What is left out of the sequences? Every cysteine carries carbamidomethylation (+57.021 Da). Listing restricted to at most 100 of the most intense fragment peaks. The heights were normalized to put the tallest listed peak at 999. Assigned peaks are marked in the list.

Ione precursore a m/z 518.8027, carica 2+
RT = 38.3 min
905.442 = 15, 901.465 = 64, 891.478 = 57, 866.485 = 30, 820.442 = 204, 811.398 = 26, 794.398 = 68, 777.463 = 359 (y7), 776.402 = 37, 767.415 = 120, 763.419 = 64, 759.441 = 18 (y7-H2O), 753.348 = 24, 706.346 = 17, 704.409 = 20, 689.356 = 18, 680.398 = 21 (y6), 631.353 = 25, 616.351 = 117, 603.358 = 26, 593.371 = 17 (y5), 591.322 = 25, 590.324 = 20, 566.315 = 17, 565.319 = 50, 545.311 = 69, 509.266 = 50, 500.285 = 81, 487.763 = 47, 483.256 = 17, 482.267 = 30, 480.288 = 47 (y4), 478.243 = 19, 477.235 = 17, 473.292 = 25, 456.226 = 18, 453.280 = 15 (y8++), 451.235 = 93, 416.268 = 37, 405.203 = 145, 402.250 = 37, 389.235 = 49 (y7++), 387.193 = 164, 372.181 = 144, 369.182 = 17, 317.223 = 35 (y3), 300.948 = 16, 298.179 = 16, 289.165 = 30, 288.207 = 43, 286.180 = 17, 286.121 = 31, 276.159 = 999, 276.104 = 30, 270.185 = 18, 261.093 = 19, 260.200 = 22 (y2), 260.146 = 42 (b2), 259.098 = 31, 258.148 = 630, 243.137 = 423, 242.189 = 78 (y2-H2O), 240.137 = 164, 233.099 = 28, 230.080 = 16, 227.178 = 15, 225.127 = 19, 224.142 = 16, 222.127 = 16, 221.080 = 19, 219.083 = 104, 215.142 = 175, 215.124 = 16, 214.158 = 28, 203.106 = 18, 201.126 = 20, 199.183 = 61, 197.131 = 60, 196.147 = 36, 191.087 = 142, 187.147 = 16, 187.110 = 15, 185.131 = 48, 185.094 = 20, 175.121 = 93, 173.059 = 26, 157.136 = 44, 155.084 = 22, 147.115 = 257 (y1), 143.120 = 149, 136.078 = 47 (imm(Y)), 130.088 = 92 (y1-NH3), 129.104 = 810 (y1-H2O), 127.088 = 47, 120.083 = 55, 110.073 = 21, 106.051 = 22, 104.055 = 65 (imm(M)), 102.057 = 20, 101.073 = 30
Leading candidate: MKPSIYGLK, probability 90%
Modifications: none
Formula: C48H81N11O12S
Monoisotopic mass: 1035.5787 Da
Precursor error: +11.7 ppm
Share of listed intensity explained: 25%
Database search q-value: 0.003
Protein: Probable dual-specificity RNA methyltransferase RlmN (rlmN, A0AAW9K3E4)
Precursor neutral mass: 1035.591 Da
Residues the ladder does not order: none
Probable co-eluting peptide: M[+15.9949]AGFAEQLR [z=2] - 175.121 [y1] | 219.083 [b2] | 276.104 [b3] | 288.207 [y2] | 416.268 [y3] | 545.311 [y4] | 616.351 [y5] | 763.419 [y6] | 820.442 [y7] | 891.478 [y8]

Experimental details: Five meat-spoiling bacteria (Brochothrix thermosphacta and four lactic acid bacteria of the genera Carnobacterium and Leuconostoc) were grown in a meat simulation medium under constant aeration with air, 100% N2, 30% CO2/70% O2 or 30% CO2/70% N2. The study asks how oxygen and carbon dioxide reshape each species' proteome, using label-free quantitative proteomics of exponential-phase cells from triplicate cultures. Sample conditions: material: bacterial cells; medium: meat simulation medium; time: exponential growth phase. The enzyme used for digestion was trypsin. Recorded with HCD fragmentation (instrument: Q Exactive HF-X).